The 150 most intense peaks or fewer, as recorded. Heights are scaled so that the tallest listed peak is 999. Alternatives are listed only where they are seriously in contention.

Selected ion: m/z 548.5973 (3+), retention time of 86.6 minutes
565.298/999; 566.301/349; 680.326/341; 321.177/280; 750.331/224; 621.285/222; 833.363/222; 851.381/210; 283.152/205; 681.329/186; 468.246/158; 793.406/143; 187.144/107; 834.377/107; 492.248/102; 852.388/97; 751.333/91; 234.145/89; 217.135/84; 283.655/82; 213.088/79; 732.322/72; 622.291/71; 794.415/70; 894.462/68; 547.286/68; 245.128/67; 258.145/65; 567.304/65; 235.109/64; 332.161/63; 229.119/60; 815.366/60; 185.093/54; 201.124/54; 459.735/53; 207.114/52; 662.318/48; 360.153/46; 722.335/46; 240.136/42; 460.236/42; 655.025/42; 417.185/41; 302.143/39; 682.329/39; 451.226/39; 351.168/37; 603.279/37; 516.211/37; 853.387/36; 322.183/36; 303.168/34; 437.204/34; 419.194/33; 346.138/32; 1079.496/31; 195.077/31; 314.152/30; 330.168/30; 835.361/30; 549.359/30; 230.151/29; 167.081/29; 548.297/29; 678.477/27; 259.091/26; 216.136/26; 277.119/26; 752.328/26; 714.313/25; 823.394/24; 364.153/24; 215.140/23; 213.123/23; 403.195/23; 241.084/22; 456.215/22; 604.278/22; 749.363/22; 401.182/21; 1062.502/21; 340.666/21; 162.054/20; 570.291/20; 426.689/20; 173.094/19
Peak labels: y2 234.145, y3 321.177, y4 468.246, y5 565.298, y5++ 283.152, y6 680.326, y6++ 340.666, y7 793.406, y8 894.462, b2 258.145, b3++ 173.094, b4 492.248, b5 621.285, b6 750.331, b7 851.381, b9 1079.496, b11++ 662.318, y2-H2O 216.136, y3-H2O 303.168, b2-H2O 240.136, b5-H2O 603.279, b5-H2O++ 302.143, b6-H2O 732.322, b7-H2O 833.363, b7-H2O++ 417.185, a2 230.151, a6 722.335, int(DP-CO) 185.093, int(TL-CO) 187.144, int(LD-CO) 201.124, int(SF-CO) 207.114, int(DP) 213.088, int(TL) 215.140, int(PF-CO) 217.135, int(LD) 229.119, int(SF) 235.109, int(EE-H2O) 241.084, int(PF) 245.128, int(EE) 259.091, int(FE) 277.119, int(PFS-H2O) 314.152, int(TLD) 330.168, int(PFS) 332.161, int(ESF-H2O) 346.138, int(DPF) 360.153, int(ESF) 364.153, int(PFSS) 419.194, y5++ M+1 283.655, y3 M+1 322.183, y5 M+1 566.301, y5 M+2 567.304, b5-H2O M+1 604.278, b5 M+1 622.291, y6 M+1 681.329, y6 M+2 682.329, b6 M+1 751.333, y7 M+1 794.415, b7 M+1 852.388, b7 M+2 853.387
Top hit: KESFEETLDPFSSK
Estimated confidence: 99%
Modified residues: none
Elemental formula: C73H110N16O27
Mass error: -1.6 ppm
Explained intensity: 86%
Cleavages seen: 11 of 13
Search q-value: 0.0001
Protein: Coagulation factor XIII A chain (F13a1, Q8BH61)
Position in protein: 571-584
Species: Mus musculus
Measured neutral mass: 1642.770 Da

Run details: The analysed material came from Mus musculus. Proteins were digested with trypsin. Fragmentation by HCD; spectra measured on Orbitrap Exploris 480.